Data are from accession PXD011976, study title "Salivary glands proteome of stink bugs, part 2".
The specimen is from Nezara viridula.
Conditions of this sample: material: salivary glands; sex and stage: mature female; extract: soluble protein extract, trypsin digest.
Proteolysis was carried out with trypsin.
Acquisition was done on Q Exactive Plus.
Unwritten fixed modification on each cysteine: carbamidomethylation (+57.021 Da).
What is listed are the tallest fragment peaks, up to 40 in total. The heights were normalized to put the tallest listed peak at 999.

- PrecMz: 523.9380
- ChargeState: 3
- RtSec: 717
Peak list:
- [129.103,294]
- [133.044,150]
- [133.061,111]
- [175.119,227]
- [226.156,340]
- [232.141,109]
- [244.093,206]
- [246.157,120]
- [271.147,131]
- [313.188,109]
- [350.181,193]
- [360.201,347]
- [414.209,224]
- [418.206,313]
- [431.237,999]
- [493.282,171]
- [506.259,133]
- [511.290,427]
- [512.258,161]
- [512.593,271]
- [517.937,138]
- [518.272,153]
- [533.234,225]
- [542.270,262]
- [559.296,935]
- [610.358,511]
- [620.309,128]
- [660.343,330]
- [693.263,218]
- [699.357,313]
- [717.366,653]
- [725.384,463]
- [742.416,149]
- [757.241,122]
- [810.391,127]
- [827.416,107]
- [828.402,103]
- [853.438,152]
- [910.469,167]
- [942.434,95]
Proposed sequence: KPSPTVDQGTQANAR
Reliability: 0.99
Next best: nothing close
Modifications: none; Elemental formula: C64H108N22O24; Matched intensity: 77%; Bonds covered: 12 of 14; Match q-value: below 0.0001; Stretches of unproven order: K1-P2, P4-T5
Peak assignments:
175.119  y1
226.156  b2
244.093  internal-DQ
246.157  y2
313.188  b3
350.181  y7-18^2
360.201  y3
414.209  y4-17
431.237  y4
493.282  b5-18
506.259  b10^2
511.290  b5
517.937  precursor-18^3
518.272  precursor-18^3 isotope
542.270  y5-17
559.296  y5
610.358  b6
620.309  y12-18^2
660.343  y6
699.357  y7-18
717.366  y7
725.384  b7
827.416  y8-18
828.402  y8-17
853.438  b8
910.469  b9
942.434  y9-18